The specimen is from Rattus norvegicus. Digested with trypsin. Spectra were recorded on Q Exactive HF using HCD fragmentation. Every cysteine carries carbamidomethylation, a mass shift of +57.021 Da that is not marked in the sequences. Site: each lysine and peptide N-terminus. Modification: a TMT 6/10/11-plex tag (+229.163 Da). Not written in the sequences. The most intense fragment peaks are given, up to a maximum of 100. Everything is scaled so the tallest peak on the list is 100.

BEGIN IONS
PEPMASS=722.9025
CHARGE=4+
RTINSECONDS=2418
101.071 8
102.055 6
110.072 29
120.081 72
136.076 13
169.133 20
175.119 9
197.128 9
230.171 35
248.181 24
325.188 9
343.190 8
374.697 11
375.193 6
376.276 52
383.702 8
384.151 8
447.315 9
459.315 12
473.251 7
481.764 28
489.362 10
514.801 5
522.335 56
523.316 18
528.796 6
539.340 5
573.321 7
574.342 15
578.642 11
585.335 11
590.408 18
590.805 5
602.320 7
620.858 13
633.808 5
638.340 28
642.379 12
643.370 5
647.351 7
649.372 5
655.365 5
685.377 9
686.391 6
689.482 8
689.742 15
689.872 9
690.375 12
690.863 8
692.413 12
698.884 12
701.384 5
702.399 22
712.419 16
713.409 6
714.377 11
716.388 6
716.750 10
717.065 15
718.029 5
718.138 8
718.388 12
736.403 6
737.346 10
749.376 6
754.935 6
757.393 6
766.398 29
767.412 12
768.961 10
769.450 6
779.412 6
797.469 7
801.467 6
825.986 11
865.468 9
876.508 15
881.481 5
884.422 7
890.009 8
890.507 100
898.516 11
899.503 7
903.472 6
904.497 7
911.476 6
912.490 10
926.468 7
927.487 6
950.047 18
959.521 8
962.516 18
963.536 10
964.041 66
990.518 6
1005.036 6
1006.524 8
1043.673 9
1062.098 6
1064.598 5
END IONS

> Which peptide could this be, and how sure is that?
QQSIKPGPELGGEFPVQDM(ox)K
Certainty: 99%
Other possibilities: -

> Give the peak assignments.
- 376.276: y1
- 523.316: y2
- 638.340: y3
- 766.398: y4
- 383.702: y4²⁺
- 865.468: y5
- 962.516: y6
- 481.764: y6²⁺
- 573.321: b3
- 1043.673: b5
- 522.335: b5²⁺
- 712.419: b9²⁺
- 768.961: b10²⁺
- 797.469: b11²⁺
- 825.986: b12²⁺
- 890.507: b13²⁺
- 964.041: b14²⁺
- 1062.098: b16²⁺
- 459.315: y2-CH4SO
- 574.342: y3-CH4SO
- 702.399: y4-CH4SO
- 749.376: y4-NH3
- 374.697: y4-H2O²⁺
- 375.193: y4-NH3²⁺
- 801.467: y5-CH4SO
- 898.516: y6-CH4SO
- 473.251: y6-NH3²⁺
- 963.536: prec³⁺
- 169.133: int PV-CO
- 197.128: int PV
- 325.188: int PVQ
- 101.071: immonium Q
- 102.055: immonium E
- 120.081: immonium F
- 230.171: whole tag

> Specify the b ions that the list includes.
b3, b5, b9, b10, b11, b12, b13, b14 and b16.

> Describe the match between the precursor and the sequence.
The theoretical value, m/z 722.9003, yields a relative error of +3.0 ppm.